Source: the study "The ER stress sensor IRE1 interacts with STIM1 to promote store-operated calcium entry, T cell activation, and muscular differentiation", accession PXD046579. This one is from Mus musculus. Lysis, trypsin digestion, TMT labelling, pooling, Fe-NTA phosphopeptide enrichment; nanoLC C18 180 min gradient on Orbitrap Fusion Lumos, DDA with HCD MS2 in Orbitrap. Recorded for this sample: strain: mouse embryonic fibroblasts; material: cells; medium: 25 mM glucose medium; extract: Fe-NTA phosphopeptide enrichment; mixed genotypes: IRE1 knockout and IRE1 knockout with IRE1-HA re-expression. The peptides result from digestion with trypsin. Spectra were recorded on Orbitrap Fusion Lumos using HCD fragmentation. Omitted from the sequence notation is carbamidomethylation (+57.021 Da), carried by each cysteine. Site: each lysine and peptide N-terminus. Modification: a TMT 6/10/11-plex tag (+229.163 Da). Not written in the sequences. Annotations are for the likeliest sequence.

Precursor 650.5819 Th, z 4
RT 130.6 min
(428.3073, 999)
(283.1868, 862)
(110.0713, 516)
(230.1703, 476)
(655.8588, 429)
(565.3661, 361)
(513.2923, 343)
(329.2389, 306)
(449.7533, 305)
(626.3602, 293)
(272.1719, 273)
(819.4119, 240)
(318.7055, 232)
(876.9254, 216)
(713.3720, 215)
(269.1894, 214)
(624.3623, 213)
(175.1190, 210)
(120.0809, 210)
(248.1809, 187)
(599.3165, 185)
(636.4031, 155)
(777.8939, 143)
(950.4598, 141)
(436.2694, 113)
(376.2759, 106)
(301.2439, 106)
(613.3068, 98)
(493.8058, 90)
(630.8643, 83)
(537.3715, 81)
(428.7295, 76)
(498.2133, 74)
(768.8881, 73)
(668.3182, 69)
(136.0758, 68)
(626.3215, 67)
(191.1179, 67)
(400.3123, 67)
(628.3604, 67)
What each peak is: 175.1190 [y1+ +R] | 498.2133 [y3+ +YC] | 668.3182 [y5+ +AV] | 513.2923 [y6++ +K] | 599.3165 [y8++ +GD] | 655.8588 [y9++ +L] | 713.3720 [y10++ +D] | 777.8939 [y11++ +E] | 329.2389 [b1+ +V] | 428.3073 [b2+ +V] | 565.3661 [b3+ +H] | 283.1868 [b3++] | 636.4031 [b4+ +A] | 318.7055 [b4++] | 449.7533 [b6++ +FD] | 768.8881 [y11-H2O++] | 301.2439 [a1+] | 400.3123 [a2+] | 537.3715 [a3+] | 110.0713 [H immonium] | 120.0809 [F immonium] | 136.0758 [Y immonium] | 230.1703 [cleaved tag]
Interpretation: VVHAFDM(ox)EDLGDKAVYCR - 0.99
Modifications: oxidation on M7
Monoisotopic mass: 2598.2976 Da
Bond coverage: 13 of 17
Organism: Mus musculus
Residues the ladder does not order: F5-D6, G11-D12, A14-V15, Y16-C17